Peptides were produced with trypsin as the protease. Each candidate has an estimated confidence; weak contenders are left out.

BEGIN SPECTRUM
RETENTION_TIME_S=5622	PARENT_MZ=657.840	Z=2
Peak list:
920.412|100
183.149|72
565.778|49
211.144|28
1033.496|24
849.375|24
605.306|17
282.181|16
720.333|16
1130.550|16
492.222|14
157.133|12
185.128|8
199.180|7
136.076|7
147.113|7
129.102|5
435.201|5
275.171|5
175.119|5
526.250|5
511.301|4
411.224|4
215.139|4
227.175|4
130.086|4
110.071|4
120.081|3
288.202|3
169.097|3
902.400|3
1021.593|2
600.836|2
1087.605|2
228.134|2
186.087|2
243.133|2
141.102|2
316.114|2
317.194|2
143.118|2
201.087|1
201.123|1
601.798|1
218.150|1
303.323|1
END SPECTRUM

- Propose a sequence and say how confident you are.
  1. LAPIAEDLGC(+57.02)GAK, probability 0.99

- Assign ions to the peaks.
  y1-H2O: 129.102
y1-NH3: 130.086
int AP-CO: 141.102
y1: 147.113
a2: 157.133
int AP: 169.097
int PI-CO: 183.149
b2: 185.128
int AE: 201.087
y2-NH3: 201.123
int PI: 211.144
y2: 218.150
y3: 275.171
b3: 282.181
int AED: 316.114
int PIAE: 411.224
y4: 435.201
y5: 492.222
int PIAED: 526.250
y11++: 565.778
y6: 605.306
y7: 720.333
y8: 849.375
y9-H2O: 902.400
y9: 920.412
y10: 1033.496
y11: 1130.550

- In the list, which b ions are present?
  b2 and b3.

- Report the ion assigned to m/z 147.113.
  For m/z 147.113, the assignment is y1: the last residue (K), charge 1+.

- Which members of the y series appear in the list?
  y1, y2, y3, y4, y5, y6, y7, y8, y9, y10 and y11.